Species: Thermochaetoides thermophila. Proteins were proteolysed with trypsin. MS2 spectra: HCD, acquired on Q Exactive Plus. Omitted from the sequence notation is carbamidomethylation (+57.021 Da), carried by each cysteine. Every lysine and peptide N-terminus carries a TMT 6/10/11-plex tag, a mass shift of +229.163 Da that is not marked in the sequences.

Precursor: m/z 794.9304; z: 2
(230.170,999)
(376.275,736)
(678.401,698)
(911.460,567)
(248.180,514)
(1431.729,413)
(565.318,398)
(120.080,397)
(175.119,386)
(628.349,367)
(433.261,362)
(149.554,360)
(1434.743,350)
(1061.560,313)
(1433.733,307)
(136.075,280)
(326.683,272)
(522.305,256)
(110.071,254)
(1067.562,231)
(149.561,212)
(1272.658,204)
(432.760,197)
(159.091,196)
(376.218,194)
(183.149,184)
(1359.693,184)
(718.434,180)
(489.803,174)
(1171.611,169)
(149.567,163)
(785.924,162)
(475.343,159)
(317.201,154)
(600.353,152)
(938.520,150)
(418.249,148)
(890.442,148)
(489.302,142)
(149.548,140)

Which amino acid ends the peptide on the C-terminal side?
Arginine (R).

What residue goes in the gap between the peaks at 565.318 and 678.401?
Difference 113.083, in line with leucine or isoleucine (L/I) (residue mass 113.084).

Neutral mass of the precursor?
1587.846 Da, from (m/z − 1.00728) × 2.

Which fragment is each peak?
175.119 = y1 | 522.305 = y4 | 911.460 = y7 | 1171.611 = y9 | 1272.658 = y10 | 317.201 = b1 | 418.249 = b2 | 565.318 = b3 | 678.401 = b4 | 938.520 = b6 | 1067.562 = b7 | 785.924 = precursor-H2O 2+ | 120.080 = F immonium | 136.075 = Y immonium | 230.170 = intact tag

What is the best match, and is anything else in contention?
STFLPYEFSIR, probability 99%

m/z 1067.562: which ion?
m/z 1067.562 corresponds to b7, i.e. the first 7 residues (STFLPYE), charge 1+.